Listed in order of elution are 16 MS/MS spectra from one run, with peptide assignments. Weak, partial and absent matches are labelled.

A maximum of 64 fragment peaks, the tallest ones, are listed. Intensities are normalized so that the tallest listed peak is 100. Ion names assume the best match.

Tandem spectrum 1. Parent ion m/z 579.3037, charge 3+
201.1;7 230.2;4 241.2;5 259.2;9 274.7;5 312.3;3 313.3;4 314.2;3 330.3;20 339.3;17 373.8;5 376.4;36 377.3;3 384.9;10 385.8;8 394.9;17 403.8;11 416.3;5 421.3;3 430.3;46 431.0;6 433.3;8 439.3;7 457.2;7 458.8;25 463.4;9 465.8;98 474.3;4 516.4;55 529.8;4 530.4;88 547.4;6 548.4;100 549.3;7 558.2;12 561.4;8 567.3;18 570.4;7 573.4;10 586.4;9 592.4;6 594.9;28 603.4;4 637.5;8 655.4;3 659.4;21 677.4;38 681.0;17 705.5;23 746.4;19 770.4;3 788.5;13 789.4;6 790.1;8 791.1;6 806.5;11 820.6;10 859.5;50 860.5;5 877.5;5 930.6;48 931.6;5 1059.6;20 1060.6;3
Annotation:
  376.4 y1 +K(tmt)
  433.3 y2 +G
  548.4 y3 +N(deam)
  274.7 y3++
  677.4 y4 +E
  339.3 y4++
  806.5 y5 +E
  403.8 y5++
  877.5 y6 +A
  586.4 b3 +(tmt)-QVE
  746.4 b4 +C(cam)
  859.5 b5 +L
  430.3 b5++
  930.6 b6 +A
  465.8 b6++
  1059.6 b7 +E
  594.9 b8++ +E
  416.3 y2-NH3
  659.4 y4-H2O
  788.5 y5-H2O
  394.9 y5-H2O++
  421.3 b5-H2O++
  330.3 a1
  530.4 b7++ or y3-H2O
  681.0 b10++ or y10-H2O++
  573.4 parent-H2O+++
  377.3 y1 isotope
  549.3 y3 isotope
  789.4 y5-H2O isotope
  931.6 b6 isotope
  1060.6 b7 isotope
Peptide matches:
* (tmt)-QVEC(cam)LAEEN(deam)GK(tmt) (firm)
Monoisotopic mass: 1734.8864 Da | Error: +1.7 ppm | Backbone bonds with an ion: 8 of 10

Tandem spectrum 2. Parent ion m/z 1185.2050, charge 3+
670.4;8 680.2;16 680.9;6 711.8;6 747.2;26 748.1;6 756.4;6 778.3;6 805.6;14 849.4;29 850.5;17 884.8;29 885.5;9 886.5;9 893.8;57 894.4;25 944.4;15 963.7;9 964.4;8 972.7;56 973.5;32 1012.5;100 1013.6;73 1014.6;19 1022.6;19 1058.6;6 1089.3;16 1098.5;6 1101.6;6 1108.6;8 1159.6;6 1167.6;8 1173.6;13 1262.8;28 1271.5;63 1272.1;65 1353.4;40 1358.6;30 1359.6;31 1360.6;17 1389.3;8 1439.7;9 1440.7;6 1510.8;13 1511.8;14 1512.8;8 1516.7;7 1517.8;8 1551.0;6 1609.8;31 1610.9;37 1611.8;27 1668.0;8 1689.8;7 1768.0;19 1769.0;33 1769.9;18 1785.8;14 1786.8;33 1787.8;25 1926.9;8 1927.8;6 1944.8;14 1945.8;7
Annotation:
  670.4 y6
  1101.6 y10
  1358.6 y12 +PC(cam)
  1516.7 y14 +GT
  1785.8 y17 +PGN(deam)
  893.8 y17++
  972.7 y19++ +GT
  1271.5 y26++
  778.3 b6
  849.4 b7 +A
  1012.5 b8 +Y
  1439.7 b13
  1510.8 b14 +A
  1609.8 b15 +V
  805.6 b15++
  1768.0 b17 +GT
  1689.8 b33++
  1926.9 y19-NH3
  1089.3 b22-H2O++
  850.5 b7 isotope
  1013.6 b8 isotope
  1359.6 y12 isotope
  1440.7 b13 isotope
  1511.8 b14 isotope
  1610.9 b15 isotope
  1927.8 y19-NH3 isotope
Peptide matches:
* (tmt)-SSSDTAAYPAGTTAVGTPGN(deam)GTPC(cam)SQDTSFSSSR selected as M+1 (good)
Monoisotopic mass: 3551.5797 Da | Backbone bonds with an ion: 12 of 33

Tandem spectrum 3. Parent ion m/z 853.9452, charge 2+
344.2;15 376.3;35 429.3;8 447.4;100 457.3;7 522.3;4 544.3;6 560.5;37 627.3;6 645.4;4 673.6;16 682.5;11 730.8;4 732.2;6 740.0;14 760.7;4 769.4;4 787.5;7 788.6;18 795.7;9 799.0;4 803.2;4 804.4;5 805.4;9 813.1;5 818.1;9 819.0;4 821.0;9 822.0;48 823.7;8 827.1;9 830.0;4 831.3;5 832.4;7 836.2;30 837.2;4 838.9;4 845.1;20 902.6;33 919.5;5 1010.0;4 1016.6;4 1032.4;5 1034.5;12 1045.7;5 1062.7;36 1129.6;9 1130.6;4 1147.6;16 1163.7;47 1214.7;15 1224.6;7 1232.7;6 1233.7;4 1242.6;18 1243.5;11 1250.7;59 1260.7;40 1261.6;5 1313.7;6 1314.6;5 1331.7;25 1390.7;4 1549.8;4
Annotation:
  376.3 y1 +K(tmt)
  447.4 y2 +A
  560.5 y3 +I
  673.6 y4 +L
  788.6 y5 +D
  902.6 y6 +N
  1062.7 y7 +C(cam)
  1163.7 y8 +T
  1250.7 y9 +S
  682.5 y10++ +L
  740.0 y11++ +D
  804.4 y12++ +E
  344.2 b3 +VED
  457.3 b4 +L
  544.3 b5 +S
  645.4 b6 +T
  805.4 b7 +C(cam)
  919.5 b8 +N
  1034.5 b9 +D
  1147.6 b10 +L
  1260.7 b11 +I
  1331.7 b12 +A
  1045.7 y7-NH3
  795.7 y12-H2O++
  627.3 b6-H2O
  787.5 b7-H2O
  1016.6 b9-H2O
  1129.6 b10-H2O
  1242.6 b11-H2O
  1313.7 b12-H2O
  429.3 a4
  845.1 parent-H2O++
  1243.5 b11-H2O isotope
  1261.6 b11 isotope
Peptide matches:
* VEDLSTC(cam)NDLIAK(tmt) (firm)
Monoisotopic mass: 1705.8759 Da | Error: -0.1 ppm | Backbone bonds with an ion: 12 of 12

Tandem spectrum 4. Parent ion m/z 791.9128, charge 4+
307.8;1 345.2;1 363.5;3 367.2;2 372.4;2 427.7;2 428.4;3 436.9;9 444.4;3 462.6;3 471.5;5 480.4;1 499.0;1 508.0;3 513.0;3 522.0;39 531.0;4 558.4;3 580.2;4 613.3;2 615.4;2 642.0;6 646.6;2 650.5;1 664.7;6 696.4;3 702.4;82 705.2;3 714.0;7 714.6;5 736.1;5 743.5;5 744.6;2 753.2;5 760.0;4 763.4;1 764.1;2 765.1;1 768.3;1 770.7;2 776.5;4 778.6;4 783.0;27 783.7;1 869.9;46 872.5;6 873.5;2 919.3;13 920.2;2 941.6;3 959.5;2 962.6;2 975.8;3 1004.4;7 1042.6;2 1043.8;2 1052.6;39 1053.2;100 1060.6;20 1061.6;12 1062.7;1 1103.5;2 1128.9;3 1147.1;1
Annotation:
  919.3 y14++
  975.8 y15++ +I
  1004.4 y16++ +G
  1052.6 y17++ +P
  702.4 y17+++
  444.4 b2 +(tmt)-DV
  558.4 b3 +N
  959.5 b7
  1060.6 b8 +T
  714.0 b12++
  941.6 b7-H2O
  436.9 b6++ or y5-H2O++
  869.9 y13++ or y22+++
  1061.6 b8 isotope
Peptide matches:
* (tmt)-DVNGQESTPGIVPDAVQVHTEEQQK(tmt) selected as M+1 (good)
* (tmt)-DVNGQESTPGIVPDAVQVHTEEQ(deam)QK(tmt) (speculative)
* (tmt)-DVNGQESTPGIVPDAVQVHTEEQQ(deam)K(tmt) (speculative)
Monoisotopic mass: 3162.6199 Da | Backbone bonds with an ion: 8 of 24

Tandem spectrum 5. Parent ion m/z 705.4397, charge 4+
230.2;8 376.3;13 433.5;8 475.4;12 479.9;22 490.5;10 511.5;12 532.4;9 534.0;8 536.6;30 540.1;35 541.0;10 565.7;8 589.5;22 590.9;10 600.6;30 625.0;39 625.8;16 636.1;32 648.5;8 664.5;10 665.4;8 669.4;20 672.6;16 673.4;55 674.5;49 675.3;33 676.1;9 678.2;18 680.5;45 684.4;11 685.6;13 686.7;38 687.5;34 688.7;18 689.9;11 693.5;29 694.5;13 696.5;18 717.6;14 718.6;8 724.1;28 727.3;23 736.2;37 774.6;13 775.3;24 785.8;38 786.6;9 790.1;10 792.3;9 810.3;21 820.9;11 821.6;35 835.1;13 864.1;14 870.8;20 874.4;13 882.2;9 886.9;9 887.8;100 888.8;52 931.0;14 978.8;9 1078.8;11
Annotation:
  376.3 y1 +K(tmt)
  433.5 y2 +G
  511.5 y6++
  1078.8 y7 +G
  540.1 y7++
  589.5 y8++ +V
  625.0 y9++ +A
  724.1 y11++ +VV
  774.6 y12++ +T
  810.3 y13++ +A
  874.4 y14++ +Q
  931.0 y15++ +L
  479.9 b5++
  536.6 b6++ +L
  600.6 b7++ +Q
  636.1 b8++ +A
  686.7 b9++ +T
  736.2 b10++ +V
  785.8 b11++ +V
  820.9 b12++ +A
  870.8 b13++ +V
Peptide matches:
* (tmt)-SQGK(tmt)VLQATVVAVGSGSK(tmt)GK(tmt) selected as M+1 (firm)
Monoisotopic mass: 2816.7259 Da | Backbone bonds with an ion: 12 of 19

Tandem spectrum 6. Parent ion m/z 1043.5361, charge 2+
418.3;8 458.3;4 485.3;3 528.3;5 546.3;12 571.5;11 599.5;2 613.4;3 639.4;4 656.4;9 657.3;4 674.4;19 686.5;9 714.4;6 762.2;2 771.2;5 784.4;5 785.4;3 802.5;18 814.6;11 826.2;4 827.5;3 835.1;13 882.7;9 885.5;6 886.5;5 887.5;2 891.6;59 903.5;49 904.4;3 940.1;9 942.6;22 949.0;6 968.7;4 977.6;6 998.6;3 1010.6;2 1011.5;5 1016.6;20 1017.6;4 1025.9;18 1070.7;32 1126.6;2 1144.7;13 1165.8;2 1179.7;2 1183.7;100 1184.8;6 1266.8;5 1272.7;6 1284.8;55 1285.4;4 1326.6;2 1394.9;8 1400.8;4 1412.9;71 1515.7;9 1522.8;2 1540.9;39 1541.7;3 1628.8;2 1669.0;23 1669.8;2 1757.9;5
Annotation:
  418.3 y4
  546.3 y5 +Q
  674.4 y6 +Q
  802.5 y7 +Q
  903.5 y8 +T
  1016.6 y9 +L
  1144.7 y10 +Q
  1272.7 y11 +Q
  1400.8 y12 +Q
  1515.7 y13 +D
  1628.8 y14 +I
  1757.9 y15 +E
  458.3 b2 +(tmt)-VE
  571.5 b3 +I
  686.5 b4 +D
  814.6 b5 +Q
  942.6 b6 +Q
  1070.7 b7 +Q
  1183.7 b8 +L
  1284.8 b9 +T
  1412.9 b10 +Q
  1540.9 b11 +Q
  1669.0 b12 +Q
  528.3 y5-H2O
  656.4 y6-H2O
  784.4 y7-H2O
  885.5 y8-H2O
  998.6 y9-H2O
  1126.6 y10-H2O
  1165.8 b8-H2O
  1266.8 b9-H2O
  1394.9 b10-H2O
  1522.8 b11-H2O
  904.4 y8 isotope
  1017.6 y9 isotope
  1184.8 b8 isotope
  1541.7 b11 isotope
  1669.8 b12 isotope
Peptide matches:
* (tmt)-VEIDQQQLTQQQLN(deam)GN (firm)
Monoisotopic mass: 2085.0541 Da | Error: +1.7 ppm | Backbone bonds with an ion: 12 of 15

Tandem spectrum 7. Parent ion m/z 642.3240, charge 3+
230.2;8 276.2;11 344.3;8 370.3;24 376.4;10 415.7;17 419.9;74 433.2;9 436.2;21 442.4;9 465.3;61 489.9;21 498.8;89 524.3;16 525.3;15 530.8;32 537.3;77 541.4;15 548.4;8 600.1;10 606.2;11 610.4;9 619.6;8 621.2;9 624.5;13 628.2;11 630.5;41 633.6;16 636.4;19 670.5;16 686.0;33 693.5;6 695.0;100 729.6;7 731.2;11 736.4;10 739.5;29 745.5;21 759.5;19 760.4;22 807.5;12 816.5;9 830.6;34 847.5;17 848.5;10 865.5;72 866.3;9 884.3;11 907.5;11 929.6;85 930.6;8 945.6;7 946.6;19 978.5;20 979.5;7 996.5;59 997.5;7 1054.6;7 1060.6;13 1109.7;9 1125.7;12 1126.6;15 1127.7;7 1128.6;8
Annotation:
  276.2 y2 +TR
  436.2 y3 +C(cam)
  537.3 y4 +T
  636.4 y5 +V
  376.4 y6++ +N(deam)
  865.5 y7 +N
  433.2 y7++
  996.5 y8 +M
  498.8 y8++
  548.4 y9++ +V
  628.2 y10++ +C(cam)
  442.4 b2 +(tmt)-LV
  541.4 b3 +V
  670.5 b4 +E
  830.6 b5 +C(cam)
  929.6 b6 +V
  465.3 b6++
  1060.6 b7 +M
  530.8 b7++
  695.0 b10++ +NN(deam)V
  745.5 b11++ +T
  978.5 y8-H2O
  489.9 y8-H2O++
  686.0 b10-H2O++
  736.4 b11-H2O++
  816.5 b12-H2O++
  866.3 y7 isotope
  930.6 b6 isotope
  979.5 y8-H2O isotope
  997.5 y8 isotope
Peptide matches:
* (tmt)-LVVEC(cam)VMNN(deam)VTC(cam)TR (fair)
* (tmt)-LVVEC(cam)VMN(deam)NVTC(cam)TR (speculative)

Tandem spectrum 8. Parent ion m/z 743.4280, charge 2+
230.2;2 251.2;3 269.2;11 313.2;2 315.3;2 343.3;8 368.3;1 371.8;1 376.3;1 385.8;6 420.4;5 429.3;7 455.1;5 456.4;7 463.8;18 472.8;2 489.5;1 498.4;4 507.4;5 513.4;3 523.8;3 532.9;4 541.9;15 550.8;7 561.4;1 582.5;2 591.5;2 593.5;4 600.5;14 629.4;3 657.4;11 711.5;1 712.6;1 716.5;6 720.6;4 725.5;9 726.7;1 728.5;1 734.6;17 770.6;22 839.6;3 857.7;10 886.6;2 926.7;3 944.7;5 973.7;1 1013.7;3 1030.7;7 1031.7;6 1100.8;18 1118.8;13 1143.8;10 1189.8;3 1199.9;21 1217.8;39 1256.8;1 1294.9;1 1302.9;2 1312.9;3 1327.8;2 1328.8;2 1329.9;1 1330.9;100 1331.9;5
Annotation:
  269.2 y2 +LH
  629.4 y6
  716.5 y7 +S
  1030.7 y11
  1143.8 y12 +L
  343.3 b1 +(tmt)-I
  456.4 b2 +L
  513.4 b3 +G
  600.5 b4 +S
  657.4 b5 +G
  770.6 b6 +I
  857.7 b7 +S
  944.7 b8 +S
  1031.7 b9 +S
  1118.8 b10 +S
  1217.8 b11 +V
  1330.9 b12 +L
  582.5 b4-H2O
  839.6 b7-H2O
  926.7 b8-H2O
  1013.7 b9-H2O
  1100.8 b10-H2O
  1199.9 b11-H2O
  1312.9 b12-H2O
  1189.8 a11
  734.6 parent-H2O++
  1331.9 b12 isotope
Peptide matches:
* (tmt)-ILGSGISSSSVLH (firm)
Monoisotopic mass: 1484.8401 Da | Error: +0.9 ppm | Backbone bonds with an ion: 12 of 12

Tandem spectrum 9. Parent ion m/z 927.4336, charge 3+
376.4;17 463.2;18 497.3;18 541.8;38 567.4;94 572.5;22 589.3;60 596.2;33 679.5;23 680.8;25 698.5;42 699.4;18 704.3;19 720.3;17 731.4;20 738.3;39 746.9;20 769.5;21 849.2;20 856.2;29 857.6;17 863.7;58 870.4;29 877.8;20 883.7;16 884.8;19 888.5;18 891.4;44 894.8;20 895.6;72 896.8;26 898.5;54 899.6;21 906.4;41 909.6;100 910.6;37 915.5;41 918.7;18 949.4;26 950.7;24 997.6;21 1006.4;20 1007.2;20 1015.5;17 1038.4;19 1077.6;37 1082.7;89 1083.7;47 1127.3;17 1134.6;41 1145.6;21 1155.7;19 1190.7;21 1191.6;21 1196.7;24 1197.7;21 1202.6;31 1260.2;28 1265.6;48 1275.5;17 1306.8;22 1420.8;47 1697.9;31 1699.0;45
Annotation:
  567.4 y5
  698.5 y6 +M
  769.5 y7 +A
  870.4 y8 +T
  1082.7 y10 +PD
  541.8 y10++
  1196.7 y11 +N
  572.5 b3 +(tmt)-DIN
  1077.6 b7
  1190.7 b8 +I
  1420.8 b10 +DD
  1697.9 b12 +YN
  1006.4 b15++ +PDT
  1155.7 b18++ +AMP
  699.4 y6 isotope
  1083.7 y10 isotope
  1197.7 y11 isotope
Peptide matches:
* (tmt)-DINTFEQIDDYNPDTAMPAHSR selected as M+1 (fair)
* (tmt)-DINTFEQIDDYN(deam)PDTAMPAHSR (speculative)

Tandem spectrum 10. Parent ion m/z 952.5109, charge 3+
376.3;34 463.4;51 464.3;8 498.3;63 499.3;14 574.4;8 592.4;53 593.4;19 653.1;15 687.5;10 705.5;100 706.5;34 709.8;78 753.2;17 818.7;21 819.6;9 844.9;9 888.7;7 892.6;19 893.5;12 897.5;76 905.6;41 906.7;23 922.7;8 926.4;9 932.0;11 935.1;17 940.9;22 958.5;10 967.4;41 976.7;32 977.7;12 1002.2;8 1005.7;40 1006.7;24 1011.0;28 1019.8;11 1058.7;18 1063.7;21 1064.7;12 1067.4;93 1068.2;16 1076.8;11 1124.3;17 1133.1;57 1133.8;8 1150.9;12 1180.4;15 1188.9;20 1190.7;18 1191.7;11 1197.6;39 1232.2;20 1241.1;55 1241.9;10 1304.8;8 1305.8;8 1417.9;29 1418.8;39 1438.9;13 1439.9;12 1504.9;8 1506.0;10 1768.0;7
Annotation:
  376.3 y1 +K(tmt)
  463.4 y2 +S
  592.4 y3 +E
  705.5 y4 +L
  818.7 y5 +I
  905.6 y6 +S
  976.7 y7 +A
  1063.7 y8 +S
  1150.9 y9 +S
  1438.9 y12 +SSN
  926.4 y16++
  498.3 b3 +(tmt)-PGN
  892.6 b7
  1005.7 b8 +I
  1190.7 b10 +GQ
  1304.8 b11 +N
  653.1 b11++
  1417.9 b12 +I
  709.8 b12++
  1504.9 b13 +S
  753.2 b13++
  940.9 b17++
  1019.8 b19++ +AS
  1133.1 b21++ +IL
  574.4 y3-H2O
  687.5 y4-H2O
  1133.8 y9-NH3
  967.4 b18-H2O++
  1067.4 b20-H2O++
  464.3 y2 isotope
  499.3 b3 isotope
  593.4 y3 isotope
  706.5 y4 isotope
  819.6 y5 isotope
  893.5 b7 isotope
  906.7 y6 isotope
  977.7 y7 isotope
  1006.7 b8 isotope
  1064.7 y8 isotope
  1191.7 b10 isotope
  1305.8 b11 isotope
  1439.9 y12 isotope
Peptide matches:
* (tmt)-PGNPPAEIGQNISSNSSASILESK(tmt) (firm)
Monoisotopic mass: 2854.5078 Da | Error: +1.1 ppm | Backbone bonds with an ion: 16 of 23

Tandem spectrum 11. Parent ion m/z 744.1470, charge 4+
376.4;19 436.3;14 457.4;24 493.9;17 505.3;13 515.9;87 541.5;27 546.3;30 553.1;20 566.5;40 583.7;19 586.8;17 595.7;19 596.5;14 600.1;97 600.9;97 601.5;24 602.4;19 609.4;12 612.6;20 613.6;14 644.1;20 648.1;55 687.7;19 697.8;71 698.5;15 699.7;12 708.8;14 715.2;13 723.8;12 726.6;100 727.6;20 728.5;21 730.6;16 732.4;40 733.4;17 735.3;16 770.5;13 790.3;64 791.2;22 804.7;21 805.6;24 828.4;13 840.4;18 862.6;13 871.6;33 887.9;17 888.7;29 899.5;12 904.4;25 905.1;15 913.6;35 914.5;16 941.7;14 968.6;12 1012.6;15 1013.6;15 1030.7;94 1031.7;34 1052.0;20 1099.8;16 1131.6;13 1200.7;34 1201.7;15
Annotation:
  913.6 y8
  457.4 y8++
  600.1 y11++ +PGM
  726.6 y14++ +GPV
  840.4 y16++ +VQ
  1052.0 y21++
  770.5 b7
  871.6 b8 +T
  968.6 b9 +P
  887.9 b18++
  1030.7 b21++ +PGM
  697.8 b14++ or y13++
  790.3 b16++ or y15++
  914.5 y8 isotope
Peptide matches:
* (tmt)-AVQGGGATPVVGAVQGPVPGMPPM(ox)TQAPR selected as M+1 (good)
Monoisotopic mass: 2971.5575 Da | Backbone bonds with an ion: 7 of 28

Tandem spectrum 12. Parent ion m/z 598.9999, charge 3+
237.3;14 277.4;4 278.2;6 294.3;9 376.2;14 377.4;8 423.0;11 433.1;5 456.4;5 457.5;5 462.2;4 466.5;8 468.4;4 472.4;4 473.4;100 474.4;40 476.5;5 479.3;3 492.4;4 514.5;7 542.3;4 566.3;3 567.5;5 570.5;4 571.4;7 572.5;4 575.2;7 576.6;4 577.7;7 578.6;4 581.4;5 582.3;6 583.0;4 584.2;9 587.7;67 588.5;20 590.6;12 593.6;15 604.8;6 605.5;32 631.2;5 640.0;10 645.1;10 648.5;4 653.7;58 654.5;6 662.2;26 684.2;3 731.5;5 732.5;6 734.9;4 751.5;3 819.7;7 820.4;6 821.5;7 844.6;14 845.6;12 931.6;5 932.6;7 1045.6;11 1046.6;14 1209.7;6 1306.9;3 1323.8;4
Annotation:
  473.4 y2 +PK(tmt)
  237.3 y2++
  294.3 y3++ +N
  476.5 y6++ +SNY
  571.4 b3 +(tmt)-ILD
  731.5 b4 +C(cam)
  844.6 b5 +L
  423.0 b5++
  931.6 b6 +S
  466.5 b6++
  1045.6 b7 +N
  662.2 b9++ +YN
  732.5 y4-H2O
  1046.6 y7-H2O
  376.2 y1 or y4++
  474.4 y2 isotope
Peptide matches:
* (tmt)-ILDC(cam)LSNYNPK(tmt) (firm)
Monoisotopic mass: 1793.9752 Da | Error: +1.5 ppm | Backbone bonds with an ion: 7 of 10

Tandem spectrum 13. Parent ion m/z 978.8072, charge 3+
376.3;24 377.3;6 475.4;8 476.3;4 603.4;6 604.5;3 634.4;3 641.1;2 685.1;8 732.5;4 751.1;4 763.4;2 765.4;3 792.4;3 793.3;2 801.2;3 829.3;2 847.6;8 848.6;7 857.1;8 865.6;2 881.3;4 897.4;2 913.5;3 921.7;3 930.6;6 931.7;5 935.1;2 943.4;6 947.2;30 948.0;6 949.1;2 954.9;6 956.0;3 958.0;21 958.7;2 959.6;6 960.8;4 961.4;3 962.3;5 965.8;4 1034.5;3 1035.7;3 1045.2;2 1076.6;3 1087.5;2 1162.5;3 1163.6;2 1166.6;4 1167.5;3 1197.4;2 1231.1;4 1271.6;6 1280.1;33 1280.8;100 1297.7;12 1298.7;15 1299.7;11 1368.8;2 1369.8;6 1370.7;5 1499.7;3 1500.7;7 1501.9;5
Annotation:
  376.3 y1 +K(tmt)
  475.4 y2 +V
  603.4 y3 +Q
  732.5 y4 +E
  847.6 y5 +D
  634.4 b3 +(tmt)-LYQ
  763.4 b4 +E
  1297.7 b8
  1368.8 b9 +A
  1499.7 b10 +M
  1280.1 b19++
  377.3 y1 isotope
  476.3 y2 isotope
  604.5 y3 isotope
Peptide matches:
* (tmt)-LYQEC(cam)C(cam)TIAMTEEVEDEQVK(tmt) selected as M+1 (firm)
Monoisotopic mass: 2932.3910 Da | Backbone bonds with an ion: 10 of 19

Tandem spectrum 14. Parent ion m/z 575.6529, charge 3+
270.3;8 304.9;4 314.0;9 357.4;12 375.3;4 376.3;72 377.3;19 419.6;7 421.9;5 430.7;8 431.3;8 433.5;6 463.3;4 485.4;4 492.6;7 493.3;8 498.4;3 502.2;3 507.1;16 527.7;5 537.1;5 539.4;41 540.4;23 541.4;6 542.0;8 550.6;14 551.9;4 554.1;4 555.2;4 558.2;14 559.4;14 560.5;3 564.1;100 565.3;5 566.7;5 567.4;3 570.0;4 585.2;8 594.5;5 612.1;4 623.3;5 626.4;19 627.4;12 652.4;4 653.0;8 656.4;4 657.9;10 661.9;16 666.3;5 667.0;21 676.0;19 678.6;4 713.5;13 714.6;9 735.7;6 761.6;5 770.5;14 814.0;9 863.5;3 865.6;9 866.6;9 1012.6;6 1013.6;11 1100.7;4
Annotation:
  376.3 y1 +K(tmt)
  539.4 y2 +Y
  270.3 y2++
  626.4 y3 +S
  314.0 y3++
  713.5 y4 +S
  357.4 y4++
  865.6 b8
  433.5 b8++
  1012.6 b9 +F
  507.1 b9++
  550.6 b10++ +S
  377.3 y1 isotope
Peptide matches:
* VSDILHSIFSSYK(tmt) (tentative)

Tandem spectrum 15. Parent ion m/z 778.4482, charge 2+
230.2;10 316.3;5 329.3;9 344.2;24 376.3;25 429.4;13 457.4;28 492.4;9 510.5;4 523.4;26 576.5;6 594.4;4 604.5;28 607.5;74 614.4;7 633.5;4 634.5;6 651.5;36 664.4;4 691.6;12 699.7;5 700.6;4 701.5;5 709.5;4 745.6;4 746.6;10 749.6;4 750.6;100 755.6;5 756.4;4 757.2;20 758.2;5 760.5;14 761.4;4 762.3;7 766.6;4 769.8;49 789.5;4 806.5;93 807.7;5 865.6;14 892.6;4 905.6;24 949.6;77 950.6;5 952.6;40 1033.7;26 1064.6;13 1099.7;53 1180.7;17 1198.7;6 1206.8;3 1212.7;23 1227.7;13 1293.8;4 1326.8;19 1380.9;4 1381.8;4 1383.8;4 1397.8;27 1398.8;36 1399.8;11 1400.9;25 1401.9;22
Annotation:
  376.3 y1 +K(tmt)
  523.4 y2 +F
  651.5 y3 +Q
  750.6 y4 +V
  865.6 y5 +D
  952.6 y6 +S
  1099.7 y7 +F
  1212.7 y8 +L
  344.2 b1 +(tmt)-N
  457.4 b2 +L
  604.5 b3 +F
  691.6 b4 +S
  806.5 b5 +D
  905.6 b6 +V
  1033.7 b7 +Q
  1180.7 b8 +F
  633.5 y3-H2O
  634.5 y3-NH3
  789.5 b5-NH3
  316.3 a1
  429.4 a2
  576.5 a3
  769.8 parent-H2O++
  807.7 b5 isotope
Peptide matches:
* (tmt)-NLFSDVQFK(tmt) (firm)
Monoisotopic mass: 1554.8812 Da | Error: +0.4 ppm | Backbone bonds with an ion: 8 of 8

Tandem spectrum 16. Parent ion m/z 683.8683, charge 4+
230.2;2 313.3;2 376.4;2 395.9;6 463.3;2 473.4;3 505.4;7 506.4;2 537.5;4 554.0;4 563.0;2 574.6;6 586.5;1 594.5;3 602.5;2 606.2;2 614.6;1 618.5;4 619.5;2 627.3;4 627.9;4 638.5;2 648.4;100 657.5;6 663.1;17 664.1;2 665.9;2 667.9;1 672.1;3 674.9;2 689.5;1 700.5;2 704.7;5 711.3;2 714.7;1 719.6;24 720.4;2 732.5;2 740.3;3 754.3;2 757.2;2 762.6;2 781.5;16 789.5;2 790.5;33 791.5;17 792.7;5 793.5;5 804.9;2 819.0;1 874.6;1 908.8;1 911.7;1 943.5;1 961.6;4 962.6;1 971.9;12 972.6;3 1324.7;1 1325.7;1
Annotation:
  594.5 y3 +MSK(tmt)
  790.5 y5 +PV
  395.9 y5++
  574.6 y6++ +K(tmt)
  648.4 y7++ +F
  704.7 y8++ +I
  740.3 y9++ +A
  961.6 b7
  627.3 b9++ +YE
  1324.7 b10 +A
  663.1 b10++
  719.6 b11++ +I
  971.9 b13++ +FK(tmt)
  618.5 b9-H2O++
  791.5 y5 isotope
  962.6 b7 isotope
  1325.7 b10 isotope
Peptide matches:
* (tmt)-DGIDDESYEAIFK(tmt)PVMSK(tmt) selected as M+1 (firm)
Monoisotopic mass: 2730.4395 Da | Backbone bonds with an ion: 7 of 17

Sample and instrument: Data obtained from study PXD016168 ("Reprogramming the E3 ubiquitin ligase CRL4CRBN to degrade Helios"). Source species: Homo sapiens. Recorded for this sample: run type: fraction series; strain: Jurkat; material: cells; health: T-cell acute lymphoblastic leukemia cell line; time: 4 hours; tmt channels: vehicle (DMSO) x3, ALV1 1 µM, ALV2 1 µM; fraction: 20. Digested with trypsin. Instrument and fragmentation method: Orbitrap Fusion Lumos, CID. Fragments were measured at unit resolution, so match them within 0.5 m/z.